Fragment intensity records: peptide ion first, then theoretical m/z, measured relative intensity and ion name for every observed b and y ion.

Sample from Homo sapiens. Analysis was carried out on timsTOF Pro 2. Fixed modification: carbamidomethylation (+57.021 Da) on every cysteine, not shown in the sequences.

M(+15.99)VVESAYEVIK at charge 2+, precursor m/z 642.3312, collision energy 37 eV
(247.111,28) = b2
(260.197,27) = y2
(346.180,43) = b3
(359.265,54) = y3
(475.222,22) = b4
(488.308,38) = y4
(562.254,40) = b5
(633.291,54) = b6
(651.371,48) = y5
(722.408,36) = y6
(796.355,9) = b7
(809.440,46) = y7
(925.397,28) = b8
(938.483,59) = y8
(1024.466,34) = b9
(1037.551,100) = y9
(1136.620,23) = y10

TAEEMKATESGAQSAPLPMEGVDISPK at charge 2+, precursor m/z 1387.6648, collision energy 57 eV
(331.198,76) = y3
(444.282,48) = y4
(559.309,42) = y5
(562.218,66) = b5
(761.350,100) = b7
(1072.534,35) = y10
(1078.472,8) = b10
(1282.671,11) = y12
(1492.658,28) = b15

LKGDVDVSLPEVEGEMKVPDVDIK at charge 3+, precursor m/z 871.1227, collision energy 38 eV
(242.186,45) = b2
(375.224,11) = y3
(414.235,33) = b4
(474.292,29) = y4
(513.303,72) = b5
(615.824,47) = y11 2+
(626.843,66) = b12 2+
(628.330,21) = b6
(686.372,40) = y6
(727.398,33) = b7
(729.879,33) = y13 2+
(785.440,100) = y7
(814.430,49) = b8
(899.469,47) = y16 2+
(913.535,6) = y8
(927.515,28) = b9
(942.985,51) = y17 2+
(1012.024,55) = b19 2+
(1044.576,19) = y9
(1050.032,37) = y19 2+
(1153.610,40) = b11
(1173.618,24) = y10
(1185.591,15) = y22 2+

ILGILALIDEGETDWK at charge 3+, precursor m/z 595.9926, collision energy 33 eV
(284.197,59) = b3
(333.192,100) = y2
(397.281,39) = b4
(432.690,6) = y7 2+
(448.219,59) = y3
(510.365,28) = b5
(549.267,65) = y4
(581.402,46) = b6
(678.309,44) = y5
(694.486,41) = b7
(735.331,43) = y6
(864.373,88) = y7
(979.400,37) = y8
(1092.484,19) = y9
(1205.568,45) = y10

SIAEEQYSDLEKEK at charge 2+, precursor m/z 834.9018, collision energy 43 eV
(276.155,61) = y2
(401.203,72) = b4
(404.250,91) = y3
(530.246,38) = b5
(533.293,51) = y4
(646.377,59) = y5
(658.304,41) = b6
(761.404,46) = y6
(821.368,37) = b7
(848.436,85) = y7
(1011.499,79) = y8
(1023.427,100) = b9
(1136.511,41) = b10
(1139.558,50) = y9
(1265.553,42) = b11
(1268.600,39) = y10
(1397.643,73) = y11
(1468.680,19) = y12

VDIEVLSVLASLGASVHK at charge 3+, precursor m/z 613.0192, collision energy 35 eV
(457.229,41) = b4
(470.272,60) = y4
(541.309,57) = y5
(598.331,70) = y6
(641.380,66) = y13 2+
(711.415,48) = y7
(798.447,41) = y8
(855.482,26) = b8
(869.484,100) = y9
(869.491,26) = y17 2+
(982.568,31) = y10
(1081.636,33) = y11
(1168.668,28) = y12

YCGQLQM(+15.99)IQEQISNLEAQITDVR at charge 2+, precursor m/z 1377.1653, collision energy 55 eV
(274.187,51) = y2
(490.262,54) = y4
(509.181,31) = b4
(603.346,100) = y5
(622.265,38) = b5
(731.405,29) = y6
(750.324,60) = b6
(802.442,73) = y7
(897.359,40) = b7
(931.484,39) = y8
(1010.443,34) = b8
(1044.568,46) = y9
(1138.502,54) = b9
(1245.643,38) = y11
(1267.545,7) = b10
(1358.727,49) = y12

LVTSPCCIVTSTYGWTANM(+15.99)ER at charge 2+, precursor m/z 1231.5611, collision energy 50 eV
(565.240,96) = y4
(636.277,65) = y5
(658.323,100) = b6
(737.325,71) = y6
(818.354,10) = b7
(923.404,34) = y7
(931.438,80) = b8
(980.425,89) = y8
(1030.506,63) = b9
(1131.554,62) = b10
(1143.489,10) = y9
(1218.586,91) = b11
(1331.568,52) = y11
(1432.616,54) = y12
(1531.685,52) = y13
(1539.718,45) = b14

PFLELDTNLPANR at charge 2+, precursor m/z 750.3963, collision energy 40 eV
(245.128,29) = b2
(289.162,29) = y2
(358.213,44) = b3
(360.199,27) = y3
(457.252,52) = y4
(487.255,54) = b4
(570.336,56) = y5
(600.339,61) = b5
(684.379,34) = y6
(715.366,25) = b6
(785.426,41) = y7
(816.414,23) = b7
(900.453,99) = y8
(930.457,33) = b8
(1013.537,100) = y9
(1043.541,26) = b9
(1142.580,71) = y10
(1255.664,45) = y11
(1325.674,17) = b12
(1402.733,15) = y12

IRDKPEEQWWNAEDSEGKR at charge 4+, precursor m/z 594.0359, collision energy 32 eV
(303.214,52) = y2
(360.235,100) = y3
(385.219,24) = b3
(489.278,48) = y4
(498.759,53) = b8 2+
(513.314,39) = b4
(576.310,50) = y5
(591.799,86) = b9 2+
(684.838,52) = b10 2+
(689.313,53) = y11 2+
(691.337,51) = y6
(739.410,41) = b6
(741.860,38) = b11 2+
(777.378,43) = b12 2+
(820.380,41) = y7
(868.452,32) = b7
(891.417,63) = y8
(996.511,10) = b8
(1005.460,59) = y9
(1007.451,10) = b16 2+
(1182.590,33) = b9
(1191.539,35) = y10

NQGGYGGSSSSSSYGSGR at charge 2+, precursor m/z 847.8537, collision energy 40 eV
(243.109,78) = b2
(300.130,100) = b3
(319.172,69) = y3
(357.152,78) = b4
(376.194,71) = y4
(520.215,77) = b5
(539.257,53) = y5
(577.237,66) = b6
(626.289,59) = y6
(634.258,41) = b7
(713.321,71) = y7
(721.290,52) = b8
(800.353,47) = y8
(887.385,42) = y9
(974.417,56) = y10
(982.386,17) = b11
(1061.449,40) = y11
(1069.418,17) = b12
(1118.471,39) = y12
(1175.492,36) = y13
(1319.513,64) = b14
(1395.577,54) = y15
(1452.599,45) = y16